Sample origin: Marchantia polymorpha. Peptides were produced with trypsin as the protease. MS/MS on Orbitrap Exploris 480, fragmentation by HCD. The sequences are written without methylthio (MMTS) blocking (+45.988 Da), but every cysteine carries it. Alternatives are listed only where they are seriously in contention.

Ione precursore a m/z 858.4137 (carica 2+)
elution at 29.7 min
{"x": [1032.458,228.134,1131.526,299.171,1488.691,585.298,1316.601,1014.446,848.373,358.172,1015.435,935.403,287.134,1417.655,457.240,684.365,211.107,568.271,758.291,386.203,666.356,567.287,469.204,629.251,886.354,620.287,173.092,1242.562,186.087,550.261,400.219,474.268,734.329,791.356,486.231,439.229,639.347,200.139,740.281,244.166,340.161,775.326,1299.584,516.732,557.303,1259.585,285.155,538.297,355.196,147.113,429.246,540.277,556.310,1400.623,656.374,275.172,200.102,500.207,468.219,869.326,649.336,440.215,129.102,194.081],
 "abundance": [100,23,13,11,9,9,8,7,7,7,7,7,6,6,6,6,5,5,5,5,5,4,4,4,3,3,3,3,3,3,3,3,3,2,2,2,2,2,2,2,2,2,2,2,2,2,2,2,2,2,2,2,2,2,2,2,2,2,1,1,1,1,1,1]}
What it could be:
- VQATGQVPSGGNSEEQK: 0.99
Elemental formula: C69H114N22O29
Monoisotopic mass: 1714.8122 Da
Matched intensity: 87%
Stretches of unproven order: V1-Q2, S13-E15
Fragment assignments:
129.102 → y1-18
147.113 → y1
173.092 → int. AT
186.087 → int. GQ
200.102 → int. QA
200.139 → a2
211.107 → b2-17
228.134 → b2
275.172 → y2
285.155 → int. GQV
287.134 → int. TGQ
299.171 → b3
358.172 → int. QATG
386.203 → y3-18
400.219 → b4
429.246 → a5
439.229 → b5-18
440.215 → b5-17
457.240 → b5
500.207 → int. PSGGNS
516.732 → y10^2+
557.303 → a6
567.287 → b6-18
568.271 → b6-17
585.298 → b6
620.287 → y5
656.374 → a7
666.356 → b7-18
684.365 → b7
734.329 → y6
791.356 → y7
848.373 → y8
935.403 → y9
1014.446 → y10-18
1015.435 → y10-17
1032.458 → y10
1131.526 → y11
1242.562 → y12-17
1259.585 → y12
1299.584 → y13-17
1316.601 → y13
1400.623 → y14-17
1417.655 → y14
1488.691 → y15